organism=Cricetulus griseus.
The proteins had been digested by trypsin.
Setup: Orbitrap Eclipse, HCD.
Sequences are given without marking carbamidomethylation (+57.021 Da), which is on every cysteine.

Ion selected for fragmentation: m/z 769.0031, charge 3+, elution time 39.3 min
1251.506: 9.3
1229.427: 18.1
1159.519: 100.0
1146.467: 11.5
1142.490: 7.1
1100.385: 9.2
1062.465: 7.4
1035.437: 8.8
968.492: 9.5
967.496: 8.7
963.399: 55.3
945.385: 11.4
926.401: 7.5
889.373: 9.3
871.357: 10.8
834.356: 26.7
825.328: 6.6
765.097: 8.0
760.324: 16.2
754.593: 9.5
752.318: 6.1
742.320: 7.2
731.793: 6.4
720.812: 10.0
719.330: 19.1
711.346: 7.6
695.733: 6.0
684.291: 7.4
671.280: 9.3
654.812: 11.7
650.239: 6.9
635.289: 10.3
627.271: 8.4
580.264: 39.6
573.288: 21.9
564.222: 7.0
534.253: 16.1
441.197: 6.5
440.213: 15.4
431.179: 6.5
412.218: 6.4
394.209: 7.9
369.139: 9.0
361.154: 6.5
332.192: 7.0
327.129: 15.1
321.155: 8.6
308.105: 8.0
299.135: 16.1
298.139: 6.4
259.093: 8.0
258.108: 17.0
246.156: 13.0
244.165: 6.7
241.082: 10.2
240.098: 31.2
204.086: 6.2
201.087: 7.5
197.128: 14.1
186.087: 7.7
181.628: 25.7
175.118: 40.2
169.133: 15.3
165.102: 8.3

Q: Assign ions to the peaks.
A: 169.133 internal-PV-CO; 186.087 internal-GQ; 197.128 internal-PV; 201.087 internal-AE; 240.098 b2-H2O; 241.082 b2-NH3; 258.108 b2; 259.093 internal-EE; 327.129 b3-H2O; 332.192 y3; 361.154 internal-SIC; 440.213 b4-H2O; 441.197 b4-NH3; 534.253 y5; 580.264 y11^2; 635.289 y12-H2O^2; 671.280 b6-H2O; 719.330 y7; 742.320 b7-H2O; 760.324 b7; 834.356 y8; 871.357 b8-H2O; 889.373 b8; 945.385 y9-H2O; 963.399 y9; 1062.465 y10; 1142.490 y11-NH3; 1146.467 b10; 1159.519 y11

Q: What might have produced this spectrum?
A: EQSICAAEEQPVEDGQSDANK [near certain]

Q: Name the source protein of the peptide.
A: Translocation protein SEC63 homolog (A0A8C2MZU6), residues 486 to 506 (other genes whose proteins hold it: 2).

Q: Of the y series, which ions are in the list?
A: y3, y5, y7, y8, y9, y10 and y11.

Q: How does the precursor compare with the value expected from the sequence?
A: theoretical_mz=769.0010; error=+2.7 ppm.

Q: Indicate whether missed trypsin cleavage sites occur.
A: No site was missed.